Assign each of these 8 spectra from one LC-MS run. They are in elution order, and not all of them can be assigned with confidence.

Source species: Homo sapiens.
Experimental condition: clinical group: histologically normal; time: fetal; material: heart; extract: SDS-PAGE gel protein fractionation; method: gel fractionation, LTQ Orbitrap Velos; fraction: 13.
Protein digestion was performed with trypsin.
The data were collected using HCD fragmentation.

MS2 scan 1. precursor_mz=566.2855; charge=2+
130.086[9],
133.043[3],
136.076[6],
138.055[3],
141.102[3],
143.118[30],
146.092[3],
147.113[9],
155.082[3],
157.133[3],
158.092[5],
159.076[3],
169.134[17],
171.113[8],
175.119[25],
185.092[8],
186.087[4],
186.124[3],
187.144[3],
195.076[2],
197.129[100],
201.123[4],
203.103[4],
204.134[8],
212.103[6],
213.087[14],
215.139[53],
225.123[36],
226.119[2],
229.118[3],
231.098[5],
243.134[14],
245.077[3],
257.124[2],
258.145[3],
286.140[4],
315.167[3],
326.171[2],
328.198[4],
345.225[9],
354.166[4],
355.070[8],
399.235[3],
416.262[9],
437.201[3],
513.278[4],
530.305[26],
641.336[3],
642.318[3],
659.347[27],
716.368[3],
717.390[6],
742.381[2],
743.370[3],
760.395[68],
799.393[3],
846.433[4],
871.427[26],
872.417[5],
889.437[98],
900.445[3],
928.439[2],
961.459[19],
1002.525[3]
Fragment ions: 175.119 -> y1 | 345.225 -> y3 | 416.262 -> y4 | 530.305 -> y5 | 659.347 -> y6 | 760.395 -> y7 | 889.437 -> y8 | 1002.525 -> y9 | 243.134 -> b2 | 158.092 -> y1-NH3 | 328.198 -> y3-NH3 | 399.235 -> y4-NH3 | 513.278 -> y5-NH3 | 641.336 -> y6-H2O | 642.318 -> y6-NH3 | 742.381 -> y7-H2O | 743.370 -> y7-NH3 | 871.427 -> y8-H2O | 872.417 -> y8-NH3 | 225.123 -> b2-H2O | 354.166 -> b3-H2O | 215.139 -> a2 | 143.118 -> internal-GL-CO | 171.113 -> internal-GL | 186.087 -> internal-NA | 203.103 -> internal-ET-CO | 213.087 -> internal-ET-H2O | 231.098 -> internal-ET
ID: (ac)-SLETENAGLR [99%]

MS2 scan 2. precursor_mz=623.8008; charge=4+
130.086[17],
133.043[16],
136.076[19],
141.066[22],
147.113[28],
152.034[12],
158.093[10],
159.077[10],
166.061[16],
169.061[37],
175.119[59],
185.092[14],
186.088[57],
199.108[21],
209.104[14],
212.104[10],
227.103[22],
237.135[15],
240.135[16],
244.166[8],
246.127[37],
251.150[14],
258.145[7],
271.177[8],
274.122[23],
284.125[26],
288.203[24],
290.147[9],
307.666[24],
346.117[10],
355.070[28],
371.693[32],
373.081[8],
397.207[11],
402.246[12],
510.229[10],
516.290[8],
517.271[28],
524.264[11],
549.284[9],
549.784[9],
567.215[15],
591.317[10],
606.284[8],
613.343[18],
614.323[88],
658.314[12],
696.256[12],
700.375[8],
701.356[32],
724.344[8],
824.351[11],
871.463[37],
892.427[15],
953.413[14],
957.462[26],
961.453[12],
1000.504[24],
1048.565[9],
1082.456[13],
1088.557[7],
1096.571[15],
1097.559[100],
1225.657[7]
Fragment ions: 175.119 -> y1 | 290.147 -> y2 | 517.271 -> y4 | 614.323 -> y5 | 307.666 -> y5++ | 701.356 -> y6 | 871.463 -> y8 | 1000.504 -> y9 | 1097.559 -> y10 | 549.284 -> y10++ | 1225.657 -> y11 | 892.427 -> y16++ | 186.088 -> b2 | 346.117 -> b3 | 169.061 -> b2-NH3 | 158.093 -> a2 | 185.092 -> internal-SP | 199.108 -> internal-PE-CO | 209.104 -> internal-HA | 212.104 -> internal-PN | 227.103 -> internal-PE | 240.135 -> internal-EK-H2O | 246.127 -> internal-C(cam)I-CO | 251.150 -> internal-IH | 258.145 -> internal-EK | 274.122 -> internal-C(cam)I | 284.125 -> internal-PEG | 397.207 -> internal-PEGL | 524.264 -> internal-C(cam)IIH | 133.043 -> immonium C(cam) | 549.784 -> y10++ iso1
ID: GQC(cam)IIHAENDEKPEGLSPNLN(deam)R [55%]; else GQC(cam)IIHAENDEKPEGLSPN(deam)LNR [45%]

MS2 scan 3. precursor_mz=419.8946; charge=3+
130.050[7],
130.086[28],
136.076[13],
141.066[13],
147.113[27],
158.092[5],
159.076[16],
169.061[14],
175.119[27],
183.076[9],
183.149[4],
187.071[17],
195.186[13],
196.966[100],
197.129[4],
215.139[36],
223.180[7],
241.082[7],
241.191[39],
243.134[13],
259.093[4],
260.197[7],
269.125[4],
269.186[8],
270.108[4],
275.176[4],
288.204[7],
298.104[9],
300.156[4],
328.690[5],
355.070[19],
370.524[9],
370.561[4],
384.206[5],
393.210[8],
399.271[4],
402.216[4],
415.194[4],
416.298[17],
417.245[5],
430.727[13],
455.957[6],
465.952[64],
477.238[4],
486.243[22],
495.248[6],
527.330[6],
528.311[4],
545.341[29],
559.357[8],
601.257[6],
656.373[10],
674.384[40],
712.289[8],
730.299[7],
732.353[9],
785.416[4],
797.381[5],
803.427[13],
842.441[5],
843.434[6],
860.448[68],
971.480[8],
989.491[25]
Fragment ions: 147.113 -> y1 | 260.197 -> y2 | 416.298 -> y3 | 545.341 -> y4 | 674.384 -> y5 | 803.427 -> y6 | 402.216 -> y6++ | 860.448 -> y7 | 430.727 -> y7++ | 989.491 -> y8 | 495.248 -> y8++ | 269.186 -> b2 | 130.086 -> y1-NH3 | 399.271 -> y3-NH3 | 527.330 -> y4-H2O | 528.311 -> y4-NH3 | 656.373 -> y5-H2O | 328.690 -> y5-H2O++ | 785.416 -> y6-H2O | 393.210 -> y6-H2O++ | 842.441 -> y7-H2O | 971.480 -> y8-H2O | 486.243 -> y8-H2O++ | 241.191 -> a2 | 159.076 -> internal-EG-CO | 169.061 -> internal-EG-H2O | 187.071 -> internal-EG | 215.139 -> internal-LE-CO | 241.082 -> internal-EE-H2O | 243.134 -> internal-LE | 259.093 -> internal-EE | 300.156 -> internal-LEG | 415.194 -> internal-EER
ID: (ac)-LLEGEEERLK [99%]

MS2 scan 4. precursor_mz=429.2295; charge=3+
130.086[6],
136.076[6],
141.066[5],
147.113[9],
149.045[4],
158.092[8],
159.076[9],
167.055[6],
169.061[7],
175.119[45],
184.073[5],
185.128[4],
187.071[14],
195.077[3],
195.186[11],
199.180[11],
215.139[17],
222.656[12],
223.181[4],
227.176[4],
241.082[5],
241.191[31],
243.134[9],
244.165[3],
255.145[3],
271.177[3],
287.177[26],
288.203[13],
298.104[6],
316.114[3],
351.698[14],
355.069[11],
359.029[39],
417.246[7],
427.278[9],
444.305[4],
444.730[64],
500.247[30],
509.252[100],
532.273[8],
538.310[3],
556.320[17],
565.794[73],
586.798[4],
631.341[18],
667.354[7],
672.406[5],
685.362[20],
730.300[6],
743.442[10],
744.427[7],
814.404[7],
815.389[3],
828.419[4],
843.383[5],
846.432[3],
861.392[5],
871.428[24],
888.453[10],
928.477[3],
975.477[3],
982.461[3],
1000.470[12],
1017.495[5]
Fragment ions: 175.119 -> y1 | 288.203 -> y2 | 444.305 -> y3 | 222.656 -> y3++ | 287.177 -> y4++ | 351.698 -> y5++ | 888.453 -> y7 | 444.730 -> y7++ | 1017.495 -> y8 | 509.252 -> y8++ | 565.794 -> y9++ | 158.092 -> y1-NH3 | 271.177 -> y2-NH3 | 427.278 -> y3-NH3 | 556.320 -> y4-NH3 | 685.362 -> y5-NH3 | 814.404 -> y6-NH3 | 871.428 -> y7-NH3 | 1000.470 -> y8-NH3 | 500.247 -> y8-H2O++ | 241.191 -> a2 | 159.076 -> internal-EG-CO | 169.061 -> internal-EG-H2O | 187.071 -> internal-EG | 215.139 -> internal-LE-CO | 243.134 -> internal-LE | 298.104 -> internal-EGE-H2O | 316.114 -> internal-EGE
ID: (ac)-LLEGEEERLR [99%]

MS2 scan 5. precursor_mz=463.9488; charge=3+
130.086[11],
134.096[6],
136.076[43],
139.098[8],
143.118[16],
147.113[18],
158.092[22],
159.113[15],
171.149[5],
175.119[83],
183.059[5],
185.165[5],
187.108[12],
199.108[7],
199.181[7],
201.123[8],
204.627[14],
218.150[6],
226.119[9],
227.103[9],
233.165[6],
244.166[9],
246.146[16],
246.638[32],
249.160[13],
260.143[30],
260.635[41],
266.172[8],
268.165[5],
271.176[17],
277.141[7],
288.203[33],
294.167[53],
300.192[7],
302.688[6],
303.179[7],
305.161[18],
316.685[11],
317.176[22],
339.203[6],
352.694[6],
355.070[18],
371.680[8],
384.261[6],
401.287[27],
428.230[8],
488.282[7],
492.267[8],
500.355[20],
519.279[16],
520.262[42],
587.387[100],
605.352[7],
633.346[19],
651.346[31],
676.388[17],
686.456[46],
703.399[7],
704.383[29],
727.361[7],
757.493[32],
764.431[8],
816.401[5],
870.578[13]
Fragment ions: 175.119 -> y1 | 288.203 -> y2 | 401.287 -> y3 | 500.355 -> y4 | 587.387 -> y5 | 686.456 -> y6 | 757.493 -> y7 | 870.578 -> y8 | 294.167 -> b2 | 520.262 -> b4 | 260.635 -> b4++ | 633.346 -> b5 | 317.176 -> b5++ | 704.383 -> b6 | 352.694 -> b6++ | 158.092 -> y1-NH3 | 271.176 -> y2-NH3 | 384.261 -> y3-NH3 | 277.141 -> b2-NH3 | 187.108 -> b3-H2O++ | 266.172 -> a2 | 492.267 -> a4 | 605.352 -> a5 | 676.388 -> a6 | 199.108 -> internal-PQ(deam)-CO | 227.103 -> internal-PQ(deam) | 300.192 -> internal-SVI
ID: RHPQ(deam)LAVSVILR [99%]

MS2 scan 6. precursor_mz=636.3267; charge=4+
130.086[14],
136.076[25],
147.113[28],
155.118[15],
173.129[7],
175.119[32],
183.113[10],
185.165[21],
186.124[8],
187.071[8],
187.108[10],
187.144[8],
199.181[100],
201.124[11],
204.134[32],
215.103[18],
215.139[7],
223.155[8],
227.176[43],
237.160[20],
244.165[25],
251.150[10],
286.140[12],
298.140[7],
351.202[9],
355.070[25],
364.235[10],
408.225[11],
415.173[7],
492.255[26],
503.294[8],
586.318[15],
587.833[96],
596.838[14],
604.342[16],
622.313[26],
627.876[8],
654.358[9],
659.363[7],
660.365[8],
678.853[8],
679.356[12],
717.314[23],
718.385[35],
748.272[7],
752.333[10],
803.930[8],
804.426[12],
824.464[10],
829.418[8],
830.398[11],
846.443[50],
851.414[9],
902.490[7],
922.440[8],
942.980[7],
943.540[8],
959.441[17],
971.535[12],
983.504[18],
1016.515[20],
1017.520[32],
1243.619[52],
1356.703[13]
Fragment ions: 175.119 -> y1 | 503.294 -> y4 | 604.342 -> y5 | 718.385 -> y6 | 846.443 -> y7 | 983.504 -> y8 | 492.255 -> y8++ | 1243.619 -> y10 | 622.313 -> y10++ | 1356.703 -> y11 | 678.853 -> y11++ | 803.930 -> y13++ | 227.176 -> b2 | 829.418 -> y7-NH3 | 199.181 -> a2 | 286.140 -> internal-VDA | 364.235 -> internal-HLL | 415.173 -> internal-NYH | 136.076 -> immonium Y | 679.356 -> y11++ iso1 | 804.426 -> y13++ iso1
ID: LLVDAM(ox)NYHLLPYHQNTLQSR [99%]

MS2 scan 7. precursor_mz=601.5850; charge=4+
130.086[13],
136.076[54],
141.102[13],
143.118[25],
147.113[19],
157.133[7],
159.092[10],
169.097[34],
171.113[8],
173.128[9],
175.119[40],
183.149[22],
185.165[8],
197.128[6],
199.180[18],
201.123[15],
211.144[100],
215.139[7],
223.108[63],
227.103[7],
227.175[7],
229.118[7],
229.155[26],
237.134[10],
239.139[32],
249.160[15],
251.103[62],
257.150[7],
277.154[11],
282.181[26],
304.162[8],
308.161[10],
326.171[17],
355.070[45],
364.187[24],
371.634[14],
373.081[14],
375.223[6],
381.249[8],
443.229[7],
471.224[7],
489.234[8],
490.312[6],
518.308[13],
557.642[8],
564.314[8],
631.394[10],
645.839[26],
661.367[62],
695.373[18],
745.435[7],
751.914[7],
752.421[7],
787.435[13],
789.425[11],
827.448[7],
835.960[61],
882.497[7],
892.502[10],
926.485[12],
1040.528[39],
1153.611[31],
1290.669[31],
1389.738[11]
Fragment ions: 175.119 -> y1 | 304.162 -> y2 | 564.314 -> y4 | 661.367 -> y5 | 789.425 -> y6 | 926.485 -> y7 | 1040.528 -> y8 | 1153.611 -> y9 | 1290.669 -> y10 | 645.839 -> y10++ | 1389.738 -> y11 | 695.373 -> y11++ | 751.914 -> y12++ | 787.435 -> y13++ | 835.960 -> y14++ | 557.642 -> y14+++ | 892.502 -> y15++ | 257.150 -> b2 | 827.448 -> y14-NH3++ | 239.139 -> b2-H2O | 326.171 -> b3-H2O | 489.234 -> b4-H2O | 229.155 -> a2 | 141.102 -> internal-PA-CO | 169.097 -> internal-PA | 173.128 -> internal-LS-CO | 183.149 -> internal-LP-CO | 199.180 -> internal-LL-CO | 201.123 -> internal-LS | 211.144 -> internal-LP | 223.108 -> internal-SY-CO | 227.175 -> internal-LL | 237.134 -> internal-VH | 249.160 -> internal-YL-CO | 251.103 -> internal-SY | 277.154 -> internal-YL | 282.181 -> internal-LPA | 364.187 -> internal-LSY | 381.249 -> internal-PAIV | 518.308 -> internal-PAIVH | 631.394 -> internal-PAIVHI | 136.076 -> immonium Y | 752.421 -> y12++ iso1
ID: (ac)-TLSYLLPAIVHINHQPFLER [99%]

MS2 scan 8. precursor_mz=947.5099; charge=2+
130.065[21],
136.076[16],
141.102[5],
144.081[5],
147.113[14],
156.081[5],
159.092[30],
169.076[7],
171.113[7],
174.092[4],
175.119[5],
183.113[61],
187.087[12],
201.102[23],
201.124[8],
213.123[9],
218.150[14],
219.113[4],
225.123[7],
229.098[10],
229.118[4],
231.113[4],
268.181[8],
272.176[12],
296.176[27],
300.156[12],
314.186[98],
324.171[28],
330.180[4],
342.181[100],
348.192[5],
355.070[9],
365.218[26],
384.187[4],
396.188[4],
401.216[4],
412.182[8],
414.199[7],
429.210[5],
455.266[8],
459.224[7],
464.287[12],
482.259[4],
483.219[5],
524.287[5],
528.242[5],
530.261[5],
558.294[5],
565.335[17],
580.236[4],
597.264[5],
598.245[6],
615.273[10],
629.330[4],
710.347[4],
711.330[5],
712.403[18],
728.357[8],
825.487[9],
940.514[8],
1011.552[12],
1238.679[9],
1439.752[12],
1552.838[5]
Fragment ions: 147.113 -> y1 | 218.150 -> y2 | 365.218 -> y3 | 464.287 -> y4 | 565.335 -> y5 | 712.403 -> y6 | 825.487 -> y7 | 940.514 -> y8 | 1011.552 -> y9 | 1238.679 -> y12 | 1439.752 -> y14 | 1552.838 -> y15 | 342.181 -> b2 | 455.266 -> b3 | 201.124 -> y2-NH3 | 348.192 -> y3-NH3 | 324.171 -> b2-H2O | 524.287 -> b4-H2O | 314.186 -> a2 | 171.113 -> internal-GL | 219.113 -> internal-FA | 229.118 -> internal-DI | 300.156 -> internal-LAD | 159.092 -> immonium W
ID: (ac)-LWISNGGLADIFTVFAK [99%]